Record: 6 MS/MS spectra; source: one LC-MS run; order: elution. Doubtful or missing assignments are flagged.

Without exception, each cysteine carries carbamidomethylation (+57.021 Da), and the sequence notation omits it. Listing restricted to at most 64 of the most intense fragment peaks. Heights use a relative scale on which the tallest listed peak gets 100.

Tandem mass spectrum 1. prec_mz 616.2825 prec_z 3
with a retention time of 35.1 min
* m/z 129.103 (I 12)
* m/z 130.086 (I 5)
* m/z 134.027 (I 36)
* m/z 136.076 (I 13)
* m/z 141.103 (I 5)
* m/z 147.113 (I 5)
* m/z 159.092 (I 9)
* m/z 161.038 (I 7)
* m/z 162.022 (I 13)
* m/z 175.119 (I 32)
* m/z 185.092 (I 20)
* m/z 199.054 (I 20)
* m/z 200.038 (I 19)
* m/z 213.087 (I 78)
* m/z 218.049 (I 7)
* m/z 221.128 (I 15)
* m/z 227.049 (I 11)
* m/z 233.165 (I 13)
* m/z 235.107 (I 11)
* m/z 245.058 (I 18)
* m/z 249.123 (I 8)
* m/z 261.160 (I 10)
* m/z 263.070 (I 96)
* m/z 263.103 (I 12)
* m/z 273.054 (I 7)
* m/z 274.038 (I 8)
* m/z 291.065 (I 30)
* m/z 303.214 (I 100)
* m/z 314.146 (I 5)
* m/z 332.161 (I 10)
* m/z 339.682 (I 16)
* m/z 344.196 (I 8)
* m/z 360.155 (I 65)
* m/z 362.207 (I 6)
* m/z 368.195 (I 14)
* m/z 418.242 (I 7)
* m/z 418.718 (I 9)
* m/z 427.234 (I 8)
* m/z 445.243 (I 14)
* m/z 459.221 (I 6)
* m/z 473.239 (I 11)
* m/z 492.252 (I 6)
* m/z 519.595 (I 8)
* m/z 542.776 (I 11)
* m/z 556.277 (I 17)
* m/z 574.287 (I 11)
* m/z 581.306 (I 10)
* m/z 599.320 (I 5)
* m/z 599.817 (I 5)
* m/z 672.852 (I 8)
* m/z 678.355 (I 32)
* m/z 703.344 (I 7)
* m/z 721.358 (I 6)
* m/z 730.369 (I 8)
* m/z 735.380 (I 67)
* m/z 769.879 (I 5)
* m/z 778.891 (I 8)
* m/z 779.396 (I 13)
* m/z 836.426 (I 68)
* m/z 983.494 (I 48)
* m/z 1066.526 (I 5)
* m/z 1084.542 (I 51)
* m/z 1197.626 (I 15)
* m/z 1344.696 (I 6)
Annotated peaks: 175.119 (y1), 303.214 (y2), 418.242 (y3), 581.306 (y4), 678.355 (y5), 339.682 (y5++), 735.380 (y6), 368.195 (y6++), 836.426 (y7), 418.718 (y7++), 983.494 (y8), 492.252 (y8++), 1084.542 (y9), 542.776 (y9++), 1197.626 (y10), 599.320 (y10++), 1344.696 (y11), 672.852 (y11++), 730.369 (y12++), 778.891 (y13++), 519.595 (y13+++), 1066.526 (y9-H2O), 721.358 (y12-H2O++), 769.879 (y13-H2O++), 185.092 (int. PD-CO), 213.087 (int. PD), 221.128 (int. TF-CO), 233.165 (int. FL-CO), 235.107 (int. DF-CO), 249.123 (int. TF), 261.160 (int. FL), 263.103 (int. DF), 344.196 (int. FLT-H2O), 360.155 (int. PDF), 362.207 (int. FLT), 473.239 (int. PDFL), 574.287 (int. PDFLT), 136.076 (Imm-Y), 599.817 (y10++ M+1), 779.396 (y13++ M+1)
Shortlist:
1. CEPDFLTFTGPYDKR via the M+1 peak	0.90
Theoretical neutral mass: 1844.8403 Da

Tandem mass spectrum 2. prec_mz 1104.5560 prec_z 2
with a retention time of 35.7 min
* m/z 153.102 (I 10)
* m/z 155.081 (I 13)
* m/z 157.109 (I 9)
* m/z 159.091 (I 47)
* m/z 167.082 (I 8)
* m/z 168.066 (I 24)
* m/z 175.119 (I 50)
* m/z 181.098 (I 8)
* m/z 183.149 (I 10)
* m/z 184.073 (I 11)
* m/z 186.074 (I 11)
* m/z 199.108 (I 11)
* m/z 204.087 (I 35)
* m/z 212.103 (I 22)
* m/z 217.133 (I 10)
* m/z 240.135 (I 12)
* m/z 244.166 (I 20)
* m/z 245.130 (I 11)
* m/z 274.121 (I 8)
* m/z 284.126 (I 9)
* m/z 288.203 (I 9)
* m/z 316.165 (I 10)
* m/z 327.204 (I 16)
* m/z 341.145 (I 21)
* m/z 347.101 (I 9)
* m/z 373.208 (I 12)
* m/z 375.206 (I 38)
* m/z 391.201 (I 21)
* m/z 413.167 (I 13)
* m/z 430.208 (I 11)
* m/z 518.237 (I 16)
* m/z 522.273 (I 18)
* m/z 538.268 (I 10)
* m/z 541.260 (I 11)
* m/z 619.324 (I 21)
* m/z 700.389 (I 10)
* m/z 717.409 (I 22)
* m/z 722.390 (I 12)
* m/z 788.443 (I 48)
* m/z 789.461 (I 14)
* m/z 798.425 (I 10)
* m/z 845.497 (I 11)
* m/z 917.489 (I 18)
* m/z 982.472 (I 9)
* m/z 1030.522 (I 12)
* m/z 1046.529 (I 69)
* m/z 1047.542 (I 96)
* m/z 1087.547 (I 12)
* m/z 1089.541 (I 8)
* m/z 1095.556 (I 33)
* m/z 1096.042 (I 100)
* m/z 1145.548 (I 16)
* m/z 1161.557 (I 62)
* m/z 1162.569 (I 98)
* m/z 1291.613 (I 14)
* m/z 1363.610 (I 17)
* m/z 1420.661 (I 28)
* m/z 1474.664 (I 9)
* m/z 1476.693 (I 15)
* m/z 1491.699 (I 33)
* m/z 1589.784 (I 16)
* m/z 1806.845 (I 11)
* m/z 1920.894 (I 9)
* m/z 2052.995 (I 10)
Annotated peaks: -
Shortlist: no confident match

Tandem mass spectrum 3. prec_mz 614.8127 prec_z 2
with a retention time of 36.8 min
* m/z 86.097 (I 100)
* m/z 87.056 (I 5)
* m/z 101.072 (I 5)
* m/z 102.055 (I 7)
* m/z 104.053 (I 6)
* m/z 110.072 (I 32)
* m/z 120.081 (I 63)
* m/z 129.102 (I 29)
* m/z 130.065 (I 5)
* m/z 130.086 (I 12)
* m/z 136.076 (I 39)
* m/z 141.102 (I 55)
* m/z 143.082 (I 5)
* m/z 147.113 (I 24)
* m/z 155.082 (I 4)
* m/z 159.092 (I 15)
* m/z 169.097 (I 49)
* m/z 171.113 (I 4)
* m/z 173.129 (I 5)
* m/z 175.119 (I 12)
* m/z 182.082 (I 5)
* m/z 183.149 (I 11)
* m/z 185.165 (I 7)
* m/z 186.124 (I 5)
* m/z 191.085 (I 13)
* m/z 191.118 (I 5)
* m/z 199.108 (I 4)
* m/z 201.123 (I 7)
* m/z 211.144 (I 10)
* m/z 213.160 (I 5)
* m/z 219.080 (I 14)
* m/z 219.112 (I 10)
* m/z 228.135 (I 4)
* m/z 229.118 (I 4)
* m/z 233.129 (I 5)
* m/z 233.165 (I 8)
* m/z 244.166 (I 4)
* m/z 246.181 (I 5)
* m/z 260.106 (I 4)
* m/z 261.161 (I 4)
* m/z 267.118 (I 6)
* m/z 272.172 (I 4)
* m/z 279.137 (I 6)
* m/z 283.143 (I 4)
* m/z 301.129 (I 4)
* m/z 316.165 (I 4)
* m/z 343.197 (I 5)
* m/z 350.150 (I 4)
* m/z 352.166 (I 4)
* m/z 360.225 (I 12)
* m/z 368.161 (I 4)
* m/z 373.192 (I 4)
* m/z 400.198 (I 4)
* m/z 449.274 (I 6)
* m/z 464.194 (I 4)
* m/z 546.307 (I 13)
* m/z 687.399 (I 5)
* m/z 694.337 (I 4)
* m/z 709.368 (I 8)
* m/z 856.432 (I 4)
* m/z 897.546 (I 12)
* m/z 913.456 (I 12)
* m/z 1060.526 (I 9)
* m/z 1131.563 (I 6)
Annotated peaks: 147.113 (y1), 246.181 (y2), 360.225 (y3), 546.307 (y4), 709.368 (y5), 856.432 (y6), 913.456 (y7), 1060.526 (y8), 1131.563 (y9), 169.097 (b2), 316.165 (b3), 129.102 (y1-H2O), 130.086 (y1-NH3), 343.197 (y3-NH3), 141.102 (a2), 191.118 (int. AF-CO), 219.112 (int. AF), 301.129 (int. WN), 350.150 (int. YW), 352.166 (int. FGF), 368.161 (int. GFY), 400.198 (int. WNV), 464.194 (int. YWN), 87.056 (Imm-N), 120.081 (Imm-F), 136.076 (Imm-Y), 159.092 (Imm-W)
Shortlist:
1. PAFGFYWNVK	0.99
Theoretical neutral mass: 1227.6077 Da

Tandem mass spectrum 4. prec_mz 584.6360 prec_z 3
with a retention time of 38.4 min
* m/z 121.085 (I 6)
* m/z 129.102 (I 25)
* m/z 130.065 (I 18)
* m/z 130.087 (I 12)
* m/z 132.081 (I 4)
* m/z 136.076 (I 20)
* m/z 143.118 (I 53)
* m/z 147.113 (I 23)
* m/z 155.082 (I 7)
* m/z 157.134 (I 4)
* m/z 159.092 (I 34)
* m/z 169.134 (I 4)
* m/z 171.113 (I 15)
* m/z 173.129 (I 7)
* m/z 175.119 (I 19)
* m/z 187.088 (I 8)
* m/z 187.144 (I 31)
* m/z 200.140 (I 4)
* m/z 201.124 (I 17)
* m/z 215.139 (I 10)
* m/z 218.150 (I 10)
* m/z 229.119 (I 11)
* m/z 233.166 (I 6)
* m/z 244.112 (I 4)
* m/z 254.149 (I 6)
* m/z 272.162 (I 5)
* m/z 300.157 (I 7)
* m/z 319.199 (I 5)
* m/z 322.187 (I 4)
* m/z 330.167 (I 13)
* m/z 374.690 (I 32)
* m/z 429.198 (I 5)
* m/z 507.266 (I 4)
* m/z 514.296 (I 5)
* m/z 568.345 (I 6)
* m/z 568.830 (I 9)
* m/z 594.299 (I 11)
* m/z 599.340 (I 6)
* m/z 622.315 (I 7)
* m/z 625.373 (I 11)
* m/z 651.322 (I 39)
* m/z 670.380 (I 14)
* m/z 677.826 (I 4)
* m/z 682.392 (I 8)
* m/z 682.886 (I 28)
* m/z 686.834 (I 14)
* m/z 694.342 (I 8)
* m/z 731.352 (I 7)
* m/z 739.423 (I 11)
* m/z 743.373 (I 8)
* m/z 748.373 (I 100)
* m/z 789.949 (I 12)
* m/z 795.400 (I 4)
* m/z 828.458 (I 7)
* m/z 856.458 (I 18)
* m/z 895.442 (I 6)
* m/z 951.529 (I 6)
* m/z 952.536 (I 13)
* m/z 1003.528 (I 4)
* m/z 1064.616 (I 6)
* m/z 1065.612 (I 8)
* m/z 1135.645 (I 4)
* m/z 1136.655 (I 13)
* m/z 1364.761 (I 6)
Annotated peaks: 175.119 (y1), 322.187 (y2), 507.266 (y4), 594.299 (y5), 651.322 (y6), 748.373 (y7), 374.690 (y7++), 895.442 (y8), 599.340 (b5), 670.380 (b6), 856.458 (b7), 1003.528 (b8), 731.352 (y7-NH3), 828.458 (a7), 429.198 (int. DLEA), 159.092 (Imm-W)
Shortlist:
1. KLDLEAWFPGSNAFR via the M+1 peak	0.99
Theoretical neutral mass: 1749.8839 Da

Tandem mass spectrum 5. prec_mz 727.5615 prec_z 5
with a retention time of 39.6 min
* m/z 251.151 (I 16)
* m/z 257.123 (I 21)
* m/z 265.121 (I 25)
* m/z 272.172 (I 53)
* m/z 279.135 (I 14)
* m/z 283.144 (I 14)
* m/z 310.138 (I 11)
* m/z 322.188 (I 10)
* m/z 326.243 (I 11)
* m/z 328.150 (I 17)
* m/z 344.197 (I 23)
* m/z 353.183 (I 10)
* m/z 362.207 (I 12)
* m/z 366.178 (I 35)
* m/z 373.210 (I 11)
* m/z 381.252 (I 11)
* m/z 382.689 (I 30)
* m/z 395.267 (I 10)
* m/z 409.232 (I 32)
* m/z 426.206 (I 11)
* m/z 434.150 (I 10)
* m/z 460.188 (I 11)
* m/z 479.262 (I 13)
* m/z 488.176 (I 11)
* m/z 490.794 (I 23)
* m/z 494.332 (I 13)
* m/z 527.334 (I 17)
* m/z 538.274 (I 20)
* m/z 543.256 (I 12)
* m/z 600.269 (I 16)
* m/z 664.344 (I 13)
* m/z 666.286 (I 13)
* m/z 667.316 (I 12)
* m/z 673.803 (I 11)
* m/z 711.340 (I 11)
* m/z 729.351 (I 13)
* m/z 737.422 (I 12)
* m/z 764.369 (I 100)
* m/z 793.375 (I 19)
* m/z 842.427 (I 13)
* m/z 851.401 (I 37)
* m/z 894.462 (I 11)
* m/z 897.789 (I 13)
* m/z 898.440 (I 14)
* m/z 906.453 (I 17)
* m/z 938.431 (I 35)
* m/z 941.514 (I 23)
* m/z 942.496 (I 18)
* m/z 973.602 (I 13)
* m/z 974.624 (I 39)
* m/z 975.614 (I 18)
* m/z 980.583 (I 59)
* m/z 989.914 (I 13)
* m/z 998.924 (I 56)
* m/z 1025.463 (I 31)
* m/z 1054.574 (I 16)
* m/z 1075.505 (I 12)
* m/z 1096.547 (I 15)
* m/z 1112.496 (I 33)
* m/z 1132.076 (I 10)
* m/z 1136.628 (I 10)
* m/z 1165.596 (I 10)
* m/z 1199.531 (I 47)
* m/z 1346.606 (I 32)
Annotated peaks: 272.172 (y2), 409.232 (y3), 538.274 (y4), 667.316 (y5), 764.369 (y6), 382.689 (y6++), 851.401 (y7), 426.206 (y7++), 938.431 (y8), 1025.463 (y9), 1112.496 (y10), 1199.531 (y11), 600.269 (y11++), 1346.606 (y12), 673.803 (y12++), 998.924 (y17++), 666.286 (y17+++), 326.243 (b3), 941.514 (b9), 989.914 (y17-H2O++), 395.267 (b4-H2O), 494.332 (b5-H2O), 1136.628 (b11-NH3), 257.123 (int. QQ), 310.138 (int. PET-H2O), 328.150 (int. PET)
Shortlist:
1. LVLSVSNNNLVQQILPETCYFSSSSSPEEHPR via the M+2 peak	0.75

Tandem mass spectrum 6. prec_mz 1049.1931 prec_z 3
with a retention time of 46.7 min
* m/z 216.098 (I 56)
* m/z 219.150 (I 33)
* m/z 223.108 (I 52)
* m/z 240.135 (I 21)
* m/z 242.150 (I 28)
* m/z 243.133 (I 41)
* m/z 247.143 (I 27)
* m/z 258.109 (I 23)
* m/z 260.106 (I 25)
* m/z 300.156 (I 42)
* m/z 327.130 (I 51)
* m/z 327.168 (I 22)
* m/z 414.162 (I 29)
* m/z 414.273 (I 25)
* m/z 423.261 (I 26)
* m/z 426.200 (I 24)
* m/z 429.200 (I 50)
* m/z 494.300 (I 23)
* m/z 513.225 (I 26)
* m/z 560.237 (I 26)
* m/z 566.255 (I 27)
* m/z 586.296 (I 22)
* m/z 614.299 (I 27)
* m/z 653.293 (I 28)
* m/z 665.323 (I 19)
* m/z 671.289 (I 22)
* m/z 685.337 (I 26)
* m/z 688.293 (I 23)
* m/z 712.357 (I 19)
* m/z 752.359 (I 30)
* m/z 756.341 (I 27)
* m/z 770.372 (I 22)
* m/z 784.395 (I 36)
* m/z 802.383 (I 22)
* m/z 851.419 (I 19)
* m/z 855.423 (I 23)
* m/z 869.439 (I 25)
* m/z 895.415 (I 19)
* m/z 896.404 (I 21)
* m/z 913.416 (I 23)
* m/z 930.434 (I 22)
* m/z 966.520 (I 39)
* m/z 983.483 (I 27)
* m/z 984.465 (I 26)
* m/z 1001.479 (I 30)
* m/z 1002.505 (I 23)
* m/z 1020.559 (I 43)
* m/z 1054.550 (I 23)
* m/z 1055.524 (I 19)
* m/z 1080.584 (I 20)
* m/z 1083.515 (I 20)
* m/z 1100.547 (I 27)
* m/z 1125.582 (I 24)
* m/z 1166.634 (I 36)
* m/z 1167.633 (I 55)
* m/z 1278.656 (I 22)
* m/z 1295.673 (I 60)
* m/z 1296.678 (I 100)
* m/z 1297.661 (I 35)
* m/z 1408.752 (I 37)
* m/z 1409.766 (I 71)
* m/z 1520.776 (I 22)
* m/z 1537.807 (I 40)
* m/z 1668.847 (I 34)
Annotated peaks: 223.108 (y2), 216.098 (b2), 930.434 (b9), 1001.479 (b10), 1100.547 (b11), 756.341 (b7-H2O), 913.416 (b9-NH3), 984.465 (b10-NH3), 1083.515 (b11-NH3)
Shortlist:
1. NTTPTQMGVAVAQAALQESGVSPNDVGTVVFG	0.60

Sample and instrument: Organism of origin: Trichuris suis. Proteins were digested with trypsin. MS/MS acquired on Q Exactive.